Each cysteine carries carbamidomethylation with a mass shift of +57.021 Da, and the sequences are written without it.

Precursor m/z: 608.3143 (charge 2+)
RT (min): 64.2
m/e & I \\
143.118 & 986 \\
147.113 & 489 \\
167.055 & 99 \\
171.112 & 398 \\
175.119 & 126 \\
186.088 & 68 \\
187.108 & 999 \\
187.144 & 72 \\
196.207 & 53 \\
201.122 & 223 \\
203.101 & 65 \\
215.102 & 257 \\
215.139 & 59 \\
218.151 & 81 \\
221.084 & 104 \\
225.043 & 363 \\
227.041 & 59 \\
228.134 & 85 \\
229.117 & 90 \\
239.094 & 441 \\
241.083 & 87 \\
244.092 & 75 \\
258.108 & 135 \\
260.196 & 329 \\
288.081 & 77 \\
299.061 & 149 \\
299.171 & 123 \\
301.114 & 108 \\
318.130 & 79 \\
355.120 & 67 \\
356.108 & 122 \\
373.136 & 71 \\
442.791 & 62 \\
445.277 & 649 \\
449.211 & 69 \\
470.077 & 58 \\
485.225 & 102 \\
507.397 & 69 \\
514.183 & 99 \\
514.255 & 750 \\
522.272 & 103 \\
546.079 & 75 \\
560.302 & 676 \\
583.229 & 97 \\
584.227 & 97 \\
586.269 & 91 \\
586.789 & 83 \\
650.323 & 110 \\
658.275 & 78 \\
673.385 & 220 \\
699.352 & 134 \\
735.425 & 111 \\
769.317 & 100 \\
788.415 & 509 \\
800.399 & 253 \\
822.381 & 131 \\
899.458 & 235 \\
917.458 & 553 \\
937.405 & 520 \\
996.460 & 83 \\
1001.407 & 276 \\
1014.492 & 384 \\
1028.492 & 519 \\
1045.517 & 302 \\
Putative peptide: AVQEDLDGQIK (0.99)
Chemical formula: C51H86N14O20 | Precursor error: -0.2 ppm | Explained intensity: 52% | Protein match: Flagellar hook-associated protein 1 (B9G79_15675, A0A1Z3NBQ2) | Protein positions: 157-167 | Organism: Bdellovibrio bacteriovorus
Matched peaks: 143.118 a2 | 147.113 y1 | 171.112 b2 | 186.088 internal GQ | 201.122 internal DL-CO | 228.134 internal VQ | 229.117 internal DL | 258.108 internal QE | 260.196 y2 | 299.171 b3 | 301.114 internal DGQ | 373.136 internal QED | 445.277 y4 | 514.255 y9-H2O++ | 560.302 y5 | 673.385 y6 | 788.415 y7 | 917.458 y8 | 1028.492 y9-NH3 | 1045.517 y9

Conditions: The peptides come from proteins digested with trypsin. Spectra were acquired by HCD fragmentation.